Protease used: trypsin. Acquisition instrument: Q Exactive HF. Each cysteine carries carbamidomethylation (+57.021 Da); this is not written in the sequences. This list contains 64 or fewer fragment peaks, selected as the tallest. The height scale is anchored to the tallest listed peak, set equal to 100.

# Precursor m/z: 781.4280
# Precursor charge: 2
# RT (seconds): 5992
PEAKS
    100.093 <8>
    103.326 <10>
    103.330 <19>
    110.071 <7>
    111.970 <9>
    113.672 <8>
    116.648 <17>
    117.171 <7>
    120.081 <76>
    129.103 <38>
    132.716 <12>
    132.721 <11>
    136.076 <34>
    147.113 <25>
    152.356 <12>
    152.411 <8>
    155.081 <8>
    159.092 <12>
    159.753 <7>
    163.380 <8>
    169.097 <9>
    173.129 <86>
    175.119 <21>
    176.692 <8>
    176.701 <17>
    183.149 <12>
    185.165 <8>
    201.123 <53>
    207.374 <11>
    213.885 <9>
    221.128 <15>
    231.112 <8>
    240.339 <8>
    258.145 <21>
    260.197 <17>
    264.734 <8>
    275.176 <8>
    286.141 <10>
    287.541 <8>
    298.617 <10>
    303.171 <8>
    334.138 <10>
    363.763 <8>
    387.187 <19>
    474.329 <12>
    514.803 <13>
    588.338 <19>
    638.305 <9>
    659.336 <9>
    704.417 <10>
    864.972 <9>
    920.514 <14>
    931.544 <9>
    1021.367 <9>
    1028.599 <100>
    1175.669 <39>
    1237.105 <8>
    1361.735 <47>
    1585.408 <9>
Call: TVGEFPNLTETLLK (99%)
Mods: none
Theoretical neutral mass: 1560.8399 Da
Error: +1.0 ppm
Bonds covered: 9 of 13
Observed mass: 1560.841 Da
Order taken from the database: T1-V2, N7-L8, T9-E10, T11-L12
Labelled peaks: 1028.599 (y9); 173.129 (a2); 120.081 (imm(F)); 201.123 (b2); 1361.735 (y12); 1175.669 (y10); 129.103 (y1-H2O); 147.113 (y1); 258.145 (b3); 588.338 (y10^2); 387.187 (b4); 260.197 (y2); 514.803 (y9^2); 474.329 (y4); 334.138 (int GEF); 286.141 (int VGE); 704.417 (y6); 931.544 (y8)